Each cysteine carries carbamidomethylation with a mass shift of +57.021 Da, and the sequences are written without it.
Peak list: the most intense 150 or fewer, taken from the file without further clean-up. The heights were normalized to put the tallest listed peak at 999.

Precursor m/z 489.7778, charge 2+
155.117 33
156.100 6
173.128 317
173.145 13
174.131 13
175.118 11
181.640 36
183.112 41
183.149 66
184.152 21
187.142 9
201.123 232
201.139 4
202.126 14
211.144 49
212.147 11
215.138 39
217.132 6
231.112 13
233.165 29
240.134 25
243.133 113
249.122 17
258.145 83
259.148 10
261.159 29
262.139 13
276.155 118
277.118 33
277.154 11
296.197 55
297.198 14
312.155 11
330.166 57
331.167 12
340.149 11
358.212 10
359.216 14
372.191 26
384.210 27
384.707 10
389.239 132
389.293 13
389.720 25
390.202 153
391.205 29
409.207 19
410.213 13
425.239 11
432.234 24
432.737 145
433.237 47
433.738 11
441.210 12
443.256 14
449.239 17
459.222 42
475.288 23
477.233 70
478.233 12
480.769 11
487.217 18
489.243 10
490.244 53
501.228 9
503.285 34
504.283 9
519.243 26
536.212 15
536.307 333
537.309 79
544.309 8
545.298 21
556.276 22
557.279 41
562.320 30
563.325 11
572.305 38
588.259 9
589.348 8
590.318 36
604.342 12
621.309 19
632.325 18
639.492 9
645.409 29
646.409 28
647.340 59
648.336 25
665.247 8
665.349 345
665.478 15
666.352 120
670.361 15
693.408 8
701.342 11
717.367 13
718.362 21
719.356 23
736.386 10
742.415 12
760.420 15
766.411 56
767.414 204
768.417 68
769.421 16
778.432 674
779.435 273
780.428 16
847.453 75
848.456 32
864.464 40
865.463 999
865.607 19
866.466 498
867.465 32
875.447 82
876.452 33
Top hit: LSLEFLEK (0.99)
Chemical formula: C46H75N9O14
Theoretical neutral mass: 977.5433 Da
Precursor error: -2.3 ppm
Cleavages seen: 6 of 7
Protein match: V-type proton ATPase subunit B (VMA2, P16140)
Taxon: Saccharomyces cerevisiae
Order not fixed by the main ion series: E7-K8
Identified fragments:
173.128 a2
174.131 a2+i
183.112 b2-H2O
201.123 b2
202.126 b2+i
215.138 int(LE-CO)
233.165 int(FL-CO)
243.133 int(LE)
249.122 int(EF-CO)
258.145 y2-H2O
259.148 y2-H2O+i
261.159 int(FL)
276.155 y2
277.118 int(EF)
296.197 b3-H2O
297.198 b3-H2O+i
312.155 int(SLE-H2O)
330.166 int(SLE)
331.167 int(SLE)+i
372.191 int(LEF-H2O)
389.239 y3
389.720 y6(2+)
390.202 int(LEF)
391.205 int(LEF)+i
425.239 b4-H2O
477.233 int(SLEF)
478.233 int(SLEF)+i
480.769 prec-H2O(2+)
503.285 int(LEFL)
519.243 int(EFLE)
536.307 y4
537.309 y4+i
562.320 a5
563.325 a5+i
572.305 b5-H2O
590.318 b5
647.340 y5-H2O
665.349 y5
666.352 y5+i
760.420 y6-H2O
778.432 y6
779.435 y6+i
847.453 y7-H2O
848.456 y7-H2O+i
865.463 y7
866.466 y7+i
867.465 y7+2i

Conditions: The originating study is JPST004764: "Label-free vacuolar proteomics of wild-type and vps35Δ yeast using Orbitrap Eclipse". Organism of origin: Saccharomyces cerevisiae. Conditions of this sample: strain: BY4741; material: isolated vacuoles; genotype: vps35 deletion; time: stationary phase. Protease used: trypsin. Peptides were fragmented with HCD and the spectra were recorded on Orbitrap Eclipse.